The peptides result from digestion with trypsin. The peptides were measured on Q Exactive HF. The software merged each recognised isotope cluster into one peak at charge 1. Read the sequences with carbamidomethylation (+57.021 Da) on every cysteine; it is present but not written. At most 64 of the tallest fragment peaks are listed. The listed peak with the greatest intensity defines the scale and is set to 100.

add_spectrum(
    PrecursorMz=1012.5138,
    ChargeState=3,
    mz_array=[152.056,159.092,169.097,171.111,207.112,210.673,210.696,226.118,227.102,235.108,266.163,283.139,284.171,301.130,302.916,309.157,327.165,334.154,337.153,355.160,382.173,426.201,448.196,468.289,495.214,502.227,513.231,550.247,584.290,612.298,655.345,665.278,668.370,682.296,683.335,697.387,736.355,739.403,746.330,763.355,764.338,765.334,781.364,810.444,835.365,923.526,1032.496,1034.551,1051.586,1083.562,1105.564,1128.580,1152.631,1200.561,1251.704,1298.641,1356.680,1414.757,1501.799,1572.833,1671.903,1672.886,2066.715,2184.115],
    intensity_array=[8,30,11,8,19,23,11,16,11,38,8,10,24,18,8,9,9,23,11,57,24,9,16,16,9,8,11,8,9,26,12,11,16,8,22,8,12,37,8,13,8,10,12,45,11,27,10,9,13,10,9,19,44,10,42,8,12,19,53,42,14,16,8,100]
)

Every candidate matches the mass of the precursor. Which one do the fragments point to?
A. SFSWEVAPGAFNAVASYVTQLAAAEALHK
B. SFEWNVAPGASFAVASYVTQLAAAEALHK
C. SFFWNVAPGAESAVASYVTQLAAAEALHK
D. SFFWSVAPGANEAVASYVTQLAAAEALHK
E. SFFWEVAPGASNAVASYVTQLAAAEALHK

Best fit: C

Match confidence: confident
Peak assignments:
2184.115 y22
355.160 int PGAE
1501.799 y14
810.444 y8
1152.631 y11
1251.704 y12
1572.833 y15
235.108 b2
739.403 y7
159.092 immonium W
923.526 y9
382.173 b3
284.171 y2
334.154 int FW
207.112 a2
1414.757 y13
301.130 int WN
226.118 int APG
448.196 int FWN
668.370 y6
468.289 y4
1671.903 y16
763.355 b6-H2O
1051.586 y10
781.364 b6
513.231 int PGAESA
835.365 b7-NH3
169.097 int AP
665.278 b5-NH3
1083.562 y22-H2O++
1034.551 y10-NH3
682.296 b5
266.163 y2-H2O
171.111 int VA
764.338 b6-NH3
550.247 b4-H2O